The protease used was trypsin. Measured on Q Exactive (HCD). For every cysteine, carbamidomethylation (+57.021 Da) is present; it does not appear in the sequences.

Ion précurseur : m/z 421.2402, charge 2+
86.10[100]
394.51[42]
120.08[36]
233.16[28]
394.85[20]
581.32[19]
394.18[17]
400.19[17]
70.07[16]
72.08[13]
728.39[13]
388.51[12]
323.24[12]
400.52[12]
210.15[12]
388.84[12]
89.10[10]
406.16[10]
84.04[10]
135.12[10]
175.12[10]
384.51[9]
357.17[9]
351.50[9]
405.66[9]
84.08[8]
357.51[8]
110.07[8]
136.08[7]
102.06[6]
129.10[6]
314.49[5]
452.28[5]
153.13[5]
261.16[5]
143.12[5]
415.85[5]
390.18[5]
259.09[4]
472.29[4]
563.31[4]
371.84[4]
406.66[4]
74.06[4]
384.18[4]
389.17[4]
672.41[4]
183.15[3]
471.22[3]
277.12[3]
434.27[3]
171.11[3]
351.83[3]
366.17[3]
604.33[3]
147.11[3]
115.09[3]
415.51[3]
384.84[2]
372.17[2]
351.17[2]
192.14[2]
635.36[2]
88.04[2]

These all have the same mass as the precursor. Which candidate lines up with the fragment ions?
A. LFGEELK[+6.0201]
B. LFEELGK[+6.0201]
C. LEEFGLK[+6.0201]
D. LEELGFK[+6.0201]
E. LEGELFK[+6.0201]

Best fit: B

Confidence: 99%
Interpreted peaks:
imm(E-H2O)	84.04
imm(L/I)	86.10
imm(E)	102.06
imm(F)	120.08
y1-H2O	135.12
y1	153.13
y2-H2O	192.14
y2	210.15
a2	233.16
b2	261.16
y3	323.24
internal EEL	372.17
internal FEE	406.16
y4-H2O	434.27
y4	452.28
y5-H2O	563.31
y5	581.32
y6	728.39